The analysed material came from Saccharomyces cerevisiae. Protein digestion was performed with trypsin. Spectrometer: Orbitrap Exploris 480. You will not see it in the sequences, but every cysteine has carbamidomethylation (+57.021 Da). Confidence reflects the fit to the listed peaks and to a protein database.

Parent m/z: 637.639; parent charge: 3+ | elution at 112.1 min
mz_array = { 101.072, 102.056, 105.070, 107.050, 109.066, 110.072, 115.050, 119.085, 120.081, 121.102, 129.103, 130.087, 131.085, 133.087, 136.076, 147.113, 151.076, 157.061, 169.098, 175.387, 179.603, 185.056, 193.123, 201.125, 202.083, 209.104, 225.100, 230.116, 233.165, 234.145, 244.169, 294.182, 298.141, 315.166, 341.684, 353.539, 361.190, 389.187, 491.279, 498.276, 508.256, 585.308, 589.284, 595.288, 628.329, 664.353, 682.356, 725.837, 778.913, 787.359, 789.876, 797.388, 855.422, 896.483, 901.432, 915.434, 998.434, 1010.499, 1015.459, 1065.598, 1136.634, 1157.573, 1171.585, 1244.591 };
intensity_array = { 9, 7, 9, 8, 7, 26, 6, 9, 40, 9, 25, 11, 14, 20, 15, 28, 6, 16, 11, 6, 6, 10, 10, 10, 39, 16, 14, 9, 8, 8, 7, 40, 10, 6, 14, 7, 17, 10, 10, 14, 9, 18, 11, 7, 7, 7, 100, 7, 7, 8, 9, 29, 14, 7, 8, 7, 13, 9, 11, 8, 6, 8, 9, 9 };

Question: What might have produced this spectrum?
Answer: SNIQSHSFNVDPSGFFK (very high, 99%)

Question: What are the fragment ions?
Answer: 147.113: y1 +K; 294.182: y2 +F; 498.276: y4 +GF; 585.308: y5 +S; 682.356: y6 +P; 341.684: y6 2+; 797.388: y7 +D; 1010.499: y9 +NV; 1157.573: y10 +F; 1244.591: y11 +S; 855.422: y15 2+; 202.083: b2 +SN; 315.166: b3 +I; 901.432: b8; 1015.459: b9 +N; 129.103: y1-H2O; 130.087: y1-NH3; 664.353: y6-H2O; 725.837: y13-H2O 2+; 789.876: y14-H2O 2+; 185.056: b2-NH3; 298.141: b3-NH3; 998.434: b9-NH3; 225.100: int. SH; 361.190: int. FNV; 101.072: imm Q; 110.072: imm H; 120.081: imm F

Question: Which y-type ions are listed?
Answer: y1, y2, y4, y5, y6, y7, y9, y10, y11 and y15.

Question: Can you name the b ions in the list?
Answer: b2, b3, b8 and b9.